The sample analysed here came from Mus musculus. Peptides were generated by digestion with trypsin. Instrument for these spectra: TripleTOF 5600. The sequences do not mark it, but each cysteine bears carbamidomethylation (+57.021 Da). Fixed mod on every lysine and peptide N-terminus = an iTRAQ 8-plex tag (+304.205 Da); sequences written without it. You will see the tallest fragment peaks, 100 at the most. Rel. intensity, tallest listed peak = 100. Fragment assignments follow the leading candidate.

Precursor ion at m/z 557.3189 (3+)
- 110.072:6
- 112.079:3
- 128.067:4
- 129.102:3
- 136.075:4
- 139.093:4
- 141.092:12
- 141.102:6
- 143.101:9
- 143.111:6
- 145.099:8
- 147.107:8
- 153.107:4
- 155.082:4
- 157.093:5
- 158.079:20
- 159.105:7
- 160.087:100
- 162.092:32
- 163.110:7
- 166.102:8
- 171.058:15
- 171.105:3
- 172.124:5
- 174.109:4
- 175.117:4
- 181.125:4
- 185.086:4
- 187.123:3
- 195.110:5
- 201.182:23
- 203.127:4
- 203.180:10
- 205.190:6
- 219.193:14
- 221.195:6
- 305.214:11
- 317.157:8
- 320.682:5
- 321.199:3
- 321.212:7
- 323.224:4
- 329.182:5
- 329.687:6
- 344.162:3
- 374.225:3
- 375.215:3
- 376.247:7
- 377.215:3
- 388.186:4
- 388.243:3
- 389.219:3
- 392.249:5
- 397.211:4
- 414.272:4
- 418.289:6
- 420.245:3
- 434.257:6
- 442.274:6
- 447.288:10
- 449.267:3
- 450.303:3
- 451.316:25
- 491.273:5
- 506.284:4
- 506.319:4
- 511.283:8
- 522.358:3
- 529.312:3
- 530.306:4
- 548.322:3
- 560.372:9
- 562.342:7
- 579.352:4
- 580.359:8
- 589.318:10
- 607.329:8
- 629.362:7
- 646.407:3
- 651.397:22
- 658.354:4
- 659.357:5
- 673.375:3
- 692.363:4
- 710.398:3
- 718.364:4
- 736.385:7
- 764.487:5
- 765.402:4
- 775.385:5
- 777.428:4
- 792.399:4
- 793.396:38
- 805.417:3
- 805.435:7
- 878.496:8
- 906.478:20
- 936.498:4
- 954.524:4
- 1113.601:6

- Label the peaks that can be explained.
  305.214 whole tag
374.225 y4-NH3(2+)
392.249 b1
449.267 b2
451.316 y1
506.284 b3
562.342 y2-H2O
580.359 y2
589.318 b4-H2O
607.329 b4
651.397 y3
718.364 b5-H2O
736.385 b5
764.487 y4
765.402 a6
775.385 b6-H2O
793.396 b6
906.478 b7

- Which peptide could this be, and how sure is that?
  SGGTEGLLAEK
Confidence: 0.99
Also possible: none in contention